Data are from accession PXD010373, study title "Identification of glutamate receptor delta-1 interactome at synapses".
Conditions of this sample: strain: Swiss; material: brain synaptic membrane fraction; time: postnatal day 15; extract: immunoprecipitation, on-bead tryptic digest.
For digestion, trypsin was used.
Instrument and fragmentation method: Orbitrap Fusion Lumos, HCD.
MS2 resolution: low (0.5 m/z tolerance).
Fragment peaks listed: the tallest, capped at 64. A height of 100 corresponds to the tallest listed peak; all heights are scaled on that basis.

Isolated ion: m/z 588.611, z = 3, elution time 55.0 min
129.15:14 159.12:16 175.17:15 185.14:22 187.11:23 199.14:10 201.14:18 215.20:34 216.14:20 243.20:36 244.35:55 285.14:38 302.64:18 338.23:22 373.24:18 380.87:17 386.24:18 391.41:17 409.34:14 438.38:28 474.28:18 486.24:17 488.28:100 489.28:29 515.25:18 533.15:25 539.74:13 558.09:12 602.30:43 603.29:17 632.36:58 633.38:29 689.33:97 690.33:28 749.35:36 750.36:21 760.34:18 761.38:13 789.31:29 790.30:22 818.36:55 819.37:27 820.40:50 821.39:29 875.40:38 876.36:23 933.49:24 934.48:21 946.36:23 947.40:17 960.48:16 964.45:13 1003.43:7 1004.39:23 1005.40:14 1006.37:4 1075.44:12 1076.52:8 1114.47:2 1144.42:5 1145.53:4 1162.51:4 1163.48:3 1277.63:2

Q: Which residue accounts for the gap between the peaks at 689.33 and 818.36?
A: With a residue mass of 129.04, glutamate (E) matches the gap of 129.03.

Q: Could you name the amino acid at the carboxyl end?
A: It is arginine (R).

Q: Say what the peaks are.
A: 175.17 = y1 +R | 488.28 = y4 +PLC | 602.30 = y5 +N | 689.33 = y6 +S | 818.36 = y7 +E | 1004.39 = y9 +DA | 539.74 = y14³⁺ | 285.14 = b2 +FH | 386.24 = b3 +T | 533.15 = b4 +F | 632.36 = b5 +V | 760.34 = b6 +Q | 380.87 = b6²⁺ | 875.40 = b7 +D | 438.38 = b7²⁺ | 946.36 = b8 +A | 1075.44 = b9 +E | 1162.51 = b10 +S | 373.24 = y3-H2O | 1114.47 = y10-H2O | 515.25 = b4-H2O | 1144.42 = b10-H2O | 489.28 = y4 isotope | 603.29 = y5 isotope | 633.38 = b5 isotope | 690.33 = y6 isotope | 819.37 = y7 isotope | 876.36 = b7 isotope | 947.40 = b8 isotope | 1005.40 = y9 isotope | 1076.52 = b9 isotope | 1163.48 = b10 isotope

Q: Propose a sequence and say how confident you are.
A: FHTFVQDAESNPLCR
Confidence: 99%